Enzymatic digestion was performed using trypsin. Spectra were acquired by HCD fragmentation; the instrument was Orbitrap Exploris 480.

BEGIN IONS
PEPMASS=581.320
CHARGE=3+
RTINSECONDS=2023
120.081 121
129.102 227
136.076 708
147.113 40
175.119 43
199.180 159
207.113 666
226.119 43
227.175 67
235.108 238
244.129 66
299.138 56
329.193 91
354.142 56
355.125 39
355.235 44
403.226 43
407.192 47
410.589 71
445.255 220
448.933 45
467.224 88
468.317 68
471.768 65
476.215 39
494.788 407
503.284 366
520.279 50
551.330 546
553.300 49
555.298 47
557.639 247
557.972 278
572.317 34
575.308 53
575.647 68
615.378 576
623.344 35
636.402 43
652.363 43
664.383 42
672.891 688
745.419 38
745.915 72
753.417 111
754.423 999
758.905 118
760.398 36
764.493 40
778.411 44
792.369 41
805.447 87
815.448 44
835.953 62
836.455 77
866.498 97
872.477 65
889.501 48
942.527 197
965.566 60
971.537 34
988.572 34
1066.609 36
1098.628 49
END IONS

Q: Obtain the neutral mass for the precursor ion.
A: 1740.938 Da = 3 × (m/z − 1.00728).

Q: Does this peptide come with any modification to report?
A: None to report.

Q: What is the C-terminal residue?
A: Arginine (R)

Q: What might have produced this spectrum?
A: AYYDKLVGFLSRPGR
Confidence in the match: almost certain, 99%

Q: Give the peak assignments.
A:
imm(F) 120.081
imm(Y) 136.076
y1 175.119
a2 207.113
b2 235.108
internal DK 244.129
y3 329.193
internal YDK 407.192
y8^2+ 445.255
y12^3+ 448.933
y9^2+ 494.788
y13^3+ 503.284
internal YDKL 520.279
y10^2+ 551.330
y5-17 555.298
y14^3+ 557.639
y14^3+ M+1 557.972
precursor-17^3+ 575.647
y11^2+ 615.378
y12-17^2+ 664.383
y12^2+ 672.891
y13-18^2+ 745.419
y13-17^2+ 745.915
y13^2+ 754.423
y7-17 815.448
y14^2+ 835.953
y14^2+ M+1 836.455
y8-17 872.477
y8 889.501
y9-17 971.537
y9 988.572